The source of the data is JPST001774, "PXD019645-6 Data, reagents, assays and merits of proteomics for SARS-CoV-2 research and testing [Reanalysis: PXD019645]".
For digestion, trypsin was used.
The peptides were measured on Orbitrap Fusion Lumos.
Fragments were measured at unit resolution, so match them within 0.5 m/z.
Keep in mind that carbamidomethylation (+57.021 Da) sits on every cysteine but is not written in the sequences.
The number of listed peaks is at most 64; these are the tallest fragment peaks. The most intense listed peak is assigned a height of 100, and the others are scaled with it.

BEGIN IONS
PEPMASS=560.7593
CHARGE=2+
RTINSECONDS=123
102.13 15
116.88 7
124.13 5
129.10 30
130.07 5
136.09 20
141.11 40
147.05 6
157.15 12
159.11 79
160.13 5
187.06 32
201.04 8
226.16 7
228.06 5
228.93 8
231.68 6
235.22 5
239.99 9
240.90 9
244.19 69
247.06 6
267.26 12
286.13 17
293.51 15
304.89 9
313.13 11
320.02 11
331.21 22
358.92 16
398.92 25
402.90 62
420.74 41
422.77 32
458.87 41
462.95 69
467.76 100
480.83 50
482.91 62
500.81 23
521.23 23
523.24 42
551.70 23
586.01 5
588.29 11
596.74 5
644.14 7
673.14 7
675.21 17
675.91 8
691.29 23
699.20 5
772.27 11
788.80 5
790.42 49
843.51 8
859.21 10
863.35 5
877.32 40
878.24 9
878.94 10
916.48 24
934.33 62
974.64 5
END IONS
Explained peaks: 129.10 (y1-H2O), 147.05 (y1), 159.11 (a2), 187.06 (b2), 244.19 (y2 or b3), 313.13 (b4-H2O), 331.21 (y3 or b4), 467.76 (y9^2), 551.70 (precursor-H2O^2), 588.29 (y5), 644.14 (b7-NH3), 675.21 (y6), 772.27 (b8-H2O or y7-H2O), 790.42 (y7), 877.32 (y8 or b9), 916.48 (y9-H2O), 934.33 (y9), 974.64 (b10)
Suggested sequence: GEGSDSKESPK (98%)
Modified residues: none; Molecular formula: C44H73N13O21; Monoisotopic mass: 1119.5044 Da; Mass error: -0.3 ppm; Intensity explained: 42%; Bond coverage: 5 of 10; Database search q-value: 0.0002; Neutral mass: 1119.504 Da